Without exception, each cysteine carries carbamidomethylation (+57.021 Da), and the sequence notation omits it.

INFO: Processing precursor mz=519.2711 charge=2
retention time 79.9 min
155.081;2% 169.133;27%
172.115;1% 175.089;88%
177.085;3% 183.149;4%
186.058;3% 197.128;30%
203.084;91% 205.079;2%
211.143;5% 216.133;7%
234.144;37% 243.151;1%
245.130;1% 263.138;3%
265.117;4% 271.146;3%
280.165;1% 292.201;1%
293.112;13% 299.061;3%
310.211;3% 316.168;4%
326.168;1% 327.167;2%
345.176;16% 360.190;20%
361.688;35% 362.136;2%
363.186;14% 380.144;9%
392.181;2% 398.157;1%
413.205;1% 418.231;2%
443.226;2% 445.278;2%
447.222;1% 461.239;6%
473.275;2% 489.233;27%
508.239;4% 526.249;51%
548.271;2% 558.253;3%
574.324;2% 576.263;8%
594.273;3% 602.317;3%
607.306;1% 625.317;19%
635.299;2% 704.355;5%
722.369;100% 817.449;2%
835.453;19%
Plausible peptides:
- AMLPVYESK (prob. 99%)
Modified residues: none
Elemental formula: C47H76N10O14S
Calculated monoisotopic mass: 1036.5263 Da
Precursor error: +1.3 ppm
Share of listed intensity explained: 93%
Backbone bonds with an ion: 6 of 8
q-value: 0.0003
Stretches of unproven order: A1-M2, S8-K9
Peak assignments: 234.144 y2, 363.186 y3, 526.249 y4, 625.317 y5, 722.369 y6, 361.688 y6(2+), 835.453 y7, 418.231 y7(2+), 203.084 b2, 316.168 b3, 216.133 y2-H2O, 345.176 y3-H2O, 508.239 y4-H2O, 607.306 y5-H2O, 704.355 y6-H2O, 817.449 y7-H2O, 175.089 a2, 169.133 int PV-CO, 183.149 int LP-CO, 197.128 int PV, 211.143 int LP, 245.130 int ML, 263.138 int VY, 265.117 int YE-CO, 293.112 int YE, 310.211 int LPV, 360.190 int PVY, 362.136 int YES-H2O, 380.144 int YES, 392.181 int VYE, 473.275 int LPVY, 489.233 int PVYE, 576.263 int PVYES

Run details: Enzyme used for proteolysis: trypsin. Mass spectrometer: Q Exactive.